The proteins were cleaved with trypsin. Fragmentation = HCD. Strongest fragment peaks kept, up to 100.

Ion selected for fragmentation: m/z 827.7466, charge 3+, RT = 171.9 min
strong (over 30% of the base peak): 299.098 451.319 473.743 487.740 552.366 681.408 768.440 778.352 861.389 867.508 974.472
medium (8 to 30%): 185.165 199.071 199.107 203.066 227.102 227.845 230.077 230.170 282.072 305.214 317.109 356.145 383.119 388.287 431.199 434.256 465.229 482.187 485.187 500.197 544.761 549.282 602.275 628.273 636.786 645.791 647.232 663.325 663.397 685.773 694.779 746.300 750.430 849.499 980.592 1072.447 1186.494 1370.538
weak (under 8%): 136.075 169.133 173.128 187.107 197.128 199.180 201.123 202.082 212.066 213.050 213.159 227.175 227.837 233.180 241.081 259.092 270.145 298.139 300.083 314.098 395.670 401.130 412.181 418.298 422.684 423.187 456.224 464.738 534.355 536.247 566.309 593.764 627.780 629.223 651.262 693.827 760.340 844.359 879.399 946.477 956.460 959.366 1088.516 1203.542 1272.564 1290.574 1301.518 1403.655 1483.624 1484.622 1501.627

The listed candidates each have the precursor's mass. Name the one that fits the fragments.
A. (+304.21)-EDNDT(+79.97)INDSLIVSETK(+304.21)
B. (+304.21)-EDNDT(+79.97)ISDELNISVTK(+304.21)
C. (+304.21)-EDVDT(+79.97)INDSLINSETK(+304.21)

Result: A, (+304.21)-EDNDT(+79.97)INDSLIVSETK(+304.21).

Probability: 99%
Fragment annotation: 173.128 -> internal-SL-CO | 185.165 -> internal-IV-CO | 187.107 -> internal-VS | 199.180 -> internal-LI-CO | 201.123 -> internal-SL | 202.082 -> internal-DN-CO | 203.066 -> internal-DS | 213.159 -> internal-IV | 227.175 -> internal-LI | 230.077 -> internal-DN | 299.098 -> internal-NDS-H2O | 305.214 -> whole tag | 317.109 -> internal-NDS | 434.256 -> b1+ | 451.319 -> y1+ | 534.355 -> y2-H2O+ | 549.282 -> b2+ | 552.366 -> y2+ | 663.325 -> b3+ | 663.397 -> y3-H2O+ | 681.408 -> y3+ | 750.430 -> y4-H2O+ | 760.340 -> b4-H2O+ | 768.440 -> y4+ | 778.352 -> b4+ | 849.499 -> y5-H2O+ | 861.389 -> b5-H3PO4+ | 867.508 -> y5+ | 959.366 -> b5+ | 974.472 -> b6-H3PO4+ | 980.592 -> y6+ | 1072.447 -> b6+ | 1088.516 -> b7-H3PO4+ | 1186.494 -> b7+ | 1203.542 -> b8-H3PO4+ | 1290.574 -> b9-H3PO4+ | 1301.518 -> b8+ | 1370.538 -> b9-H2O+ | 1403.655 -> b10-H3PO4+ | 1483.624 -> b10-H2O+ | 1484.622 -> b10-H2O+ isotope | 1501.627 -> b10+